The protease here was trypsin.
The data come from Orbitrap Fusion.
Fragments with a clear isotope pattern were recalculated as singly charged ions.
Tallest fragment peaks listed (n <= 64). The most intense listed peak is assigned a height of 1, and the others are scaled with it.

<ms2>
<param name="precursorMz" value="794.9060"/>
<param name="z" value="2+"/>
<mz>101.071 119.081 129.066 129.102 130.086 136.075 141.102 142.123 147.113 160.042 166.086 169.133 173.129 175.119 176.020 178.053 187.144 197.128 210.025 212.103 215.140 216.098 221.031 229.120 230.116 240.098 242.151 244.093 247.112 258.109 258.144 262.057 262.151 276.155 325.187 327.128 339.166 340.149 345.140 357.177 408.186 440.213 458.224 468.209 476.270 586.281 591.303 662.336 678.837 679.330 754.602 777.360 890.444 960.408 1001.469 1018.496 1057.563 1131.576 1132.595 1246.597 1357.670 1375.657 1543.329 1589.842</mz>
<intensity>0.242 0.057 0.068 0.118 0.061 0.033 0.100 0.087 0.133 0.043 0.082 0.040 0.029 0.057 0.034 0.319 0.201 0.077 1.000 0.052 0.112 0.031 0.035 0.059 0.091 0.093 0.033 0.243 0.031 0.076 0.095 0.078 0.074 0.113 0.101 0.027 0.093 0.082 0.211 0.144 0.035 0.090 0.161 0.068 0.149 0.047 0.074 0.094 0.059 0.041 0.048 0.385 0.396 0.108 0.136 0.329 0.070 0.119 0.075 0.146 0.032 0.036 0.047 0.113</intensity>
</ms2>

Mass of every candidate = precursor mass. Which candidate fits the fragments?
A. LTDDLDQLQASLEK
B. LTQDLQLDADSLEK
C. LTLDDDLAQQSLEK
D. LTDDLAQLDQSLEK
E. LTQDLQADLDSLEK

Answer: B

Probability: 0.99
Fragment annotation: 101.07 = immonium Q, 129.10 = y1-18, 130.09 = y1-17, 147.11 = y1, 187.14 = a2, 197.13 = b2-18, 215.14 = b2, 216.10 = internal QD-28, 229.12 = internal DL, 242.15 = internal LQ, 244.09 = internal QD, 258.14 = y2-18, 276.16 = y2, 325.19 = b3-18, 327.13 = internal TQD-18, 345.14 = internal TQD, 357.18 = internal QDL, 440.21 = b4-18, 458.22 = b4, 476.27 = y4, 591.30 = y5, 662.34 = y6, 678.84 = y12-18(2+), 679.33 = y12-17(2+), 777.36 = y7, 890.44 = y8, 1001.47 = y9-17, 1018.50 = y9, 1131.58 = y10, 1246.60 = y11